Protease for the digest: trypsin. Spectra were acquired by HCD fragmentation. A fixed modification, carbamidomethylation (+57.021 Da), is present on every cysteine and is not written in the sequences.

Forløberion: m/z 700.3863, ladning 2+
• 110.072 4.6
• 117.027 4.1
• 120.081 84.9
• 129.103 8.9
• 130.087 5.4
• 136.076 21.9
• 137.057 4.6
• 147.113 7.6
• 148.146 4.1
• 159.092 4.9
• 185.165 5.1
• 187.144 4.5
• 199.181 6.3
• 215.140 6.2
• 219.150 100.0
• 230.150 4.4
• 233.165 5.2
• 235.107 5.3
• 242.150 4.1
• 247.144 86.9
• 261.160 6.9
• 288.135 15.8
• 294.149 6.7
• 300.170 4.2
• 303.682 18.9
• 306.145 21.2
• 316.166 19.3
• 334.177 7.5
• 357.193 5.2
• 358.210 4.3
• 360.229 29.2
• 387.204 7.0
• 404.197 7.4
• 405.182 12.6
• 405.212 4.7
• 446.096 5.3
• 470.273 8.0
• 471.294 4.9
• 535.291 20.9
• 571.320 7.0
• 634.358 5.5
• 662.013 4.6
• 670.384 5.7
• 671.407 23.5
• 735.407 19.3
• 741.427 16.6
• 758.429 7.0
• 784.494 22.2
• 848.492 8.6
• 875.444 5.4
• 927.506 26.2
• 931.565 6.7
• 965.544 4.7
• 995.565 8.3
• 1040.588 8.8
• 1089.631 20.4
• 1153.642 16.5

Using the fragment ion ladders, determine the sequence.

Precursor m/z 700.3863, charge 2+, neutral mass 1398.758 Da.

With water plus a proton (19.018) as the starting point, the y ladder from the C-terminus reads:
y1 147.113: +128.095 = K
y2 294.149: +147.036 = M(+15.99)
y4 535.291: +241.142 = a gap that fits L/I + Q (order open)
y5 634.358: +99.067 = V
y6 735.407: +101.049 = T
y7 848.492: +113.085 = L/I
y8 995.565: +147.073 = F
y10 1153.642: +158.077 = a gap that fits A + S, or G + T (order open)
MH+ exceeds the last y ion by 246.12, corresponding to a gap that fits F + V, or M(+15.99) + V (order open)

From a start of one proton (1.007), the b ions read from the N-terminal end:
b2 247.144: +246.137 = a gap that fits F + V (order open)
b3 334.177: +87.033 = S
b4 405.212: +71.035 = A

What the steps support is <gap 246.137>SAFLTV<gap 241.142>M(ox)K; they leave the rest open. L stands for leucine or isoleucine, which have the same mass.

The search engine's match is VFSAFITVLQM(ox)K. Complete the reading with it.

246.137 = VF (calculated 246.137)
241.142 = LQ (calculated 241.143)
Whole peptide: calculated 1398.758 Da, measured 1398.758.

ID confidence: 99%
Peaks accounted for: 147.113 = y1 +K; 294.149 = y2 +M(ox); 535.291 = y4 +LQ; 634.358 = y5 +V; 735.407 = y6 +T; 848.492 = y7 +I; 995.565 = y8 +F; 1153.642 = y10 +SA; 247.144 = b2 +VF; 334.177 = b3 +S; 405.212 = b4 +A; 129.103 = y1-H2O; 130.087 = y1-NH3; 230.150 = y2-CH4SO; 358.210 = y3-CH4SO; 404.197 = y3-H2O; 405.182 = y3-NH3; 471.294 = y4-CH4SO; 671.407 = y6-CH4SO; 784.494 = y7-CH4SO; 931.565 = y8-CH4SO; 1089.631 = y10-CH4SO; 316.166 = b3-H2O; 387.204 = b4-H2O; 219.150 = a2; 187.144 = IT-CO internal; 215.140 = IT internal; 233.165 = FI-CO internal; 235.107 = FS internal; 242.150 = LQ internal; 261.160 = FI internal; 288.135 = FSA-H2O internal; 306.145 = FSA internal; 120.081 = F immonium